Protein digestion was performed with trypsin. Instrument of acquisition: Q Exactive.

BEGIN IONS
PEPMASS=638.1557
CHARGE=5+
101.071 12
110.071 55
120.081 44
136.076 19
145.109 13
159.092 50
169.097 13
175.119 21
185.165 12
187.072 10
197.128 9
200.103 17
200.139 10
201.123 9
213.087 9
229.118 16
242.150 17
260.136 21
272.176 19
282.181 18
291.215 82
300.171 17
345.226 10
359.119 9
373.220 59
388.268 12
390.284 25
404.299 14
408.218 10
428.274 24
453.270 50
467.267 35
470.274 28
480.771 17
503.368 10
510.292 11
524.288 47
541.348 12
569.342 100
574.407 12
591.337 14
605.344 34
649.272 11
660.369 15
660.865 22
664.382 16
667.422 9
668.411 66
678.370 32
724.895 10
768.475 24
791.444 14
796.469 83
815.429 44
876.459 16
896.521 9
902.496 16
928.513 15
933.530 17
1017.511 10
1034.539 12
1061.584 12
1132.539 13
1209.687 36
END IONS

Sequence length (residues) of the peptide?
26 residues.

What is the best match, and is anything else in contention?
{"(itraq4)-DIPVVIDADGLWLVAQQPALIHSYHK(itraq4)": "confident, 99%"}

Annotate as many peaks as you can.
{"b4": 569.34, "y1": 291.22, "b5": 668.41, "b2": 373.22, "imm. H": 110.07, "imm. W": 159.09, "y5": 815.43, "y9": 1209.69, "y9 2+": 605.34, "y4": 678.37, "b3": 470.27, "y2": 428.27, "y10-NH3 2+": 660.87, "b1": 260.14, "imm. Y": 136.08, "int LW-CO": 272.18, "int PAL": 282.18, "int LW": 300.17, "int AQ": 200.10, "int ID": 229.12, "y6": 928.51, "y3": 591.34, "int PA": 169.10, "whole tag": 145.11, "imm. Q": 101.07, "a4": 541.35, "y11-NH3 2+": 724.90, "y5 2+": 408.22, "int DA": 187.07, "a2": 345.23, "int DADG": 359.12, "int PV": 197.13, "int ID-CO": 201.12, "b7": 896.52}

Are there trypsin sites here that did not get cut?
Missed sites: 0.

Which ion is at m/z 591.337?
The ion y3 gives the peak at m/z 591.337; it corresponds to the last 3 residues (YHK), charge 1+.

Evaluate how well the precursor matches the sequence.
The calculated m/z equals 638.1569; accordingly, the error equals -1.9 ppm.

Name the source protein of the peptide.
ATP-dependent (S)-NAD(P)H-hydrate dehydratase (Naxd, Q9CZ42), residues 171 to 196.